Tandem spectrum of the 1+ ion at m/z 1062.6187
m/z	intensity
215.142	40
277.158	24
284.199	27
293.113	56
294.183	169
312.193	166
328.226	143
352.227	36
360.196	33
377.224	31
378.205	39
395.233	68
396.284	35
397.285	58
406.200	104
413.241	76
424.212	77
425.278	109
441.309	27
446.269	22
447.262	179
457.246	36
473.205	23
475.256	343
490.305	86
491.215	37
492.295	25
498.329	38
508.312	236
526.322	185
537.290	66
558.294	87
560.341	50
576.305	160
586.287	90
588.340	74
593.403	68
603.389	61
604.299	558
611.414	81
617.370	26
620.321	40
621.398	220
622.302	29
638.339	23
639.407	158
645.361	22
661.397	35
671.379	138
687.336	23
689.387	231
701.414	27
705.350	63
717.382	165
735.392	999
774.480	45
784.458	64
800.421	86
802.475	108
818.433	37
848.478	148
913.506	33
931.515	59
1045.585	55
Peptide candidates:
  TLLPTLYEI | 99%
Calculated mass: 1061.6009 Da; Bonds covered: 7 of 8; Protein: E3 ubiquitin-protein ligase RNF180 (RNF180, Q86T96); Protein positions: 240-248; Organism: Homo sapiens; Order taken from the database: T1-L2
Fragment ions: 424.212 = y3, 537.290 = y4, 638.339 = y5, 735.392 = y6, 848.478 = y7, 215.142 = b2, 328.226 = b3, 425.278 = b4, 526.322 = b5, 639.407 = b6, 802.475 = b7, 931.515 = b8, 406.200 = y3-H2O, 620.321 = y5-H2O, 717.382 = y6-H2O, 508.312 = b5-H2O, 621.398 = b6-H2O, 784.458 = b7-H2O, 913.506 = b8-H2O, 397.285 = a4, 498.329 = a5, 611.414 = a6, 774.480 = a7, 1045.585 = precursor-NH3, 277.158 = internal-LY, 293.113 = internal-YE, 294.183 = internal-LPT-H2O, 312.193 = internal-LPT, 360.196 = internal-TLY-H2O, 378.205 = internal-TLY, 475.256 = internal-PTLY, 604.299 = internal-PTLYE

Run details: The biological material was derived from Homo sapiens. Experimental condition: material: pancreatic islets; clinical group: non-diabetic donor; treatment: none (untreated); extract: HLA class I-bound peptides (W6/32 immunoprecipitation). There was no protease digestion in this experiment. Instrument of acquisition: timsTOF SCP.